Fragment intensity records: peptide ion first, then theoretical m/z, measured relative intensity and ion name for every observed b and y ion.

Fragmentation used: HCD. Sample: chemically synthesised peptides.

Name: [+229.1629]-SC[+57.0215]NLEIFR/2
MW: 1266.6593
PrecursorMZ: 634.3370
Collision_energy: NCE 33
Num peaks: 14
175.12 99 y1
317.20 19 b1
322.19 12 y2
435.27 58 y3
477.23 9 b2
564.31 6 y4
591.28 30 b3
677.40 9 y5
704.36 30 b4
791.44 6 y6
833.40 100 b5
946.49 43 b6
951.47 12 y7
1093.55 19 b7

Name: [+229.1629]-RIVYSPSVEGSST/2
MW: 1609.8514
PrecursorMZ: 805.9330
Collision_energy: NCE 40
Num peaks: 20
120.07 22 y1
207.10 27 y2
294.13 1 y3
386.27 30 b1
473.29 19 b6 2+
480.19 1 y5
499.36 7 b2
516.81 100 b7 2+
566.34 24 b8 2+
598.42 10 b3
630.86 30 b9 2+
659.37 19 b10 2+
702.89 3 b11 2+
761.49 11 b4
848.52 16 b5
945.57 2 b6
1032.60 27 b7
1131.67 4 b8
1260.71 6 b9
1317.74 2 b10

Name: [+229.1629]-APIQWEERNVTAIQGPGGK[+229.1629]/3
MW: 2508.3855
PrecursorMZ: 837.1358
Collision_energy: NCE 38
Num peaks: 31
294.19 11 y4 2+
301.21 100 b1
376.28 21 y1
398.26 7 b2
433.30 18 y2
490.32 11 y3
511.34 14 b3
587.37 50 y4
620.34 7 b8 2+
639.40 25 b4
644.39 82 y5
677.36 4 b9 2+
713.92 14 y12 2+
726.89 4 b10 2+
772.45 29 y6
777.42 11 b11 2+
778.44 29 y13 2+
812.94 25 b12 2+
825.48 11 b5
842.96 4 y14 2+
869.48 11 b13 2+
885.54 14 y7
933.51 11 b14 2+
936.00 4 y15 2+
954.52 14 b6
956.57 7 y8
962.02 7 b15 2+
1000.03 4 y16 2+
1057.62 11 y9
1083.57 7 b7
1105.10 43 y18 2+

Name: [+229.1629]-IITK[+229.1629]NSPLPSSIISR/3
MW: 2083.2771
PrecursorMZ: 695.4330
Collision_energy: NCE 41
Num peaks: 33
175.12 73 y1
262.15 18 y2
343.25 100 b1
375.24 12 y3
380.22 3 y7 2+
456.34 45 b2
457.83 24 b4 2+
488.32 9 y4
514.85 51 b5 2+
557.39 17 b3
558.36 80 b6 2+
575.35 11 y5
606.89 9 b7 2+
662.38 14 y6
663.43 87 b8 2+
711.96 3 b9 2+
755.47 15 b10 2+
759.44 81 y7
764.46 10 y12 2+
798.99 15 b11 2+
814.98 16 y13 2+
855.53 6 b12 2+
871.52 25 y14 2+
872.52 18 y8
914.64 3 b4
955.59 12 b14 2+
969.57 54 y9
1028.69 5 b5
1056.60 22 y10
1115.72 4 b6
1170.65 20 y11
1325.86 2 b8
1628.95 2 y13

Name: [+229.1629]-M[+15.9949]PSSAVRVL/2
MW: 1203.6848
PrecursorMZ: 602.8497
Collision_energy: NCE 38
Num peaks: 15
132.10 7 y1
231.17 25 y2
377.21 64 b1
387.27 8 y3
414.75 6 y8 2+
486.34 4 y4
487.77 31 b7 2+
537.30 6 b8 2+
561.29 4 b3
644.41 15 y6
648.32 6 b4
719.36 17 b5
731.44 7 y7
818.43 5 b6
828.49 100 y8

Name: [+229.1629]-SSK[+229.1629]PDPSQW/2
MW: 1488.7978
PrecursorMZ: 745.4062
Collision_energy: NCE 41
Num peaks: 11
205.10 1 y1
317.20 6 b1
333.16 1 y2
404.23 6 b2
487.29 100 b5 2+
517.24 3 y4
579.33 2 b7 2+
643.36 2 b8 2+
729.32 2 y6
761.49 5 b3
973.57 6 b5

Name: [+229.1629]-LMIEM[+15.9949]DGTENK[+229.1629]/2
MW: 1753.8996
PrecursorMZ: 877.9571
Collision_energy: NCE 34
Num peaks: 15
343.25 94 b1
376.28 39 y1
474.29 91 b2
490.32 46 y2
587.38 51 b3
619.36 22 y3
716.42 56 b4
720.41 10 y4
777.43 100 y5
892.46 27 y6
978.48 14 b6
1039.49 5 y7
1168.54 4 y8
1265.60 4 b9
1281.62 4 y9

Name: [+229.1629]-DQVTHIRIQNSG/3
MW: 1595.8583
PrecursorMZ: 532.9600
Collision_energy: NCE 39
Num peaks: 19
163.07 19 y2
277.11 2 y3
345.20 48 b1
405.72 15 b5 2+
462.26 3 b6 2+
462.75 6 y8 2+
473.26 100 b2
540.31 27 b7 2+
572.32 48 b3
596.85 11 b8 2+
660.88 28 b9 2+
673.37 37 b4
674.36 28 y6
717.90 25 b10 2+
787.44 25 y7
810.43 6 b5
923.51 4 b6
924.50 21 y8
1025.55 6 y9

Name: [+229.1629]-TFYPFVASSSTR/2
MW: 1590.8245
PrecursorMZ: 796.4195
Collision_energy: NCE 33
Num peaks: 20
175.12 44 y1
276.17 8 y2
331.22 83 b1
363.20 6 y3
450.23 5 y4
476.25 3 y9 2+
478.29 89 b2
537.26 8 y5
608.30 14 y6
641.35 100 b3
707.37 8 y7
738.40 3 b4
854.44 6 y8
885.47 29 b5
951.49 92 y9
984.54 16 b6
1055.58 8 b7
1114.55 26 y10
1142.61 4 b8
1261.62 26 y11

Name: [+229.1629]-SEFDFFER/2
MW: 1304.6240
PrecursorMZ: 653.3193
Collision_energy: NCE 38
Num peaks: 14
175.12 91 y1
304.16 7 y2
317.20 13 b1
446.24 22 b2
451.23 5 y3
593.31 9 b3
598.30 84 y4
708.34 100 b4
713.33 5 y5
855.41 33 b5
860.39 9 y6
989.44 5 y7
1002.48 11 b6
1131.52 11 b7